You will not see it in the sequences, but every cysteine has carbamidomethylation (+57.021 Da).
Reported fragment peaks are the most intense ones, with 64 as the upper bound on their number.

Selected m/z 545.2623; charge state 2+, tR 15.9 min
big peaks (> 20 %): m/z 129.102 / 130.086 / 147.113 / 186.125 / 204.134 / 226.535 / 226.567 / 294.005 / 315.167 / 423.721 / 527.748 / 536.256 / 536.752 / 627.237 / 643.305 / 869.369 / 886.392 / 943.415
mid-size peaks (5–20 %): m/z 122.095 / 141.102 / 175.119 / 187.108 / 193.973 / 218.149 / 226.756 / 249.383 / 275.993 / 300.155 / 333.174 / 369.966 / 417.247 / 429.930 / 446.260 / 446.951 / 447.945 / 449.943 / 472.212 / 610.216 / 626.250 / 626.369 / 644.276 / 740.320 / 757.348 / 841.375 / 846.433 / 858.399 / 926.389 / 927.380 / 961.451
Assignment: QDERDLEGK (near certain)
PTMs: none | Monoisotopic mass: 1088.5098 Da | Precursor mass error: +0.2 ppm | Explained intensity: 67% | Cleavages seen: 6 of 8 | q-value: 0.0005 | From protein: Elongation factor 2 (FOMPIDRAFT_1023239, S8E972) | Location: 309-317 | Neutral mass: 1088.510 Da | Cleavage: one end was not made by the enzyme | Order taken from the database: E3-D5
Marked peaks:
y1+	147.11
y2+	204.13
y3+	333.17
y4+	446.26
y7+	846.43
y7++	423.72
y8+	961.45
b6+	757.35
b7+	886.39
b8+	943.42
b8++	472.21
y1-H2O+	129.10
y1-NH3+	130.09
y2-H2O+	186.13
y2-NH3+	187.11
y3-H2O+	315.17
b5-H2O+	626.25
b5-NH3+	627.24
b6-NH3+	740.32
b7-NH3+	869.37
b8-NH3+	926.39
a7+	858.40
precursor-H2O++	536.26
precursor-NH3++	536.75
internal-LEG	300.16

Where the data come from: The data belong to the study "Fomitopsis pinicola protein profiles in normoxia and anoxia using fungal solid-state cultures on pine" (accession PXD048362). Source species: Fomitopsis pinicola. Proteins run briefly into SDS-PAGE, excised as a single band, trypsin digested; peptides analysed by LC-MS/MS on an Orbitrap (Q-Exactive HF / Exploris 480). Proteins were proteolysed with trypsin. Spectrometer: Orbitrap Exploris 480.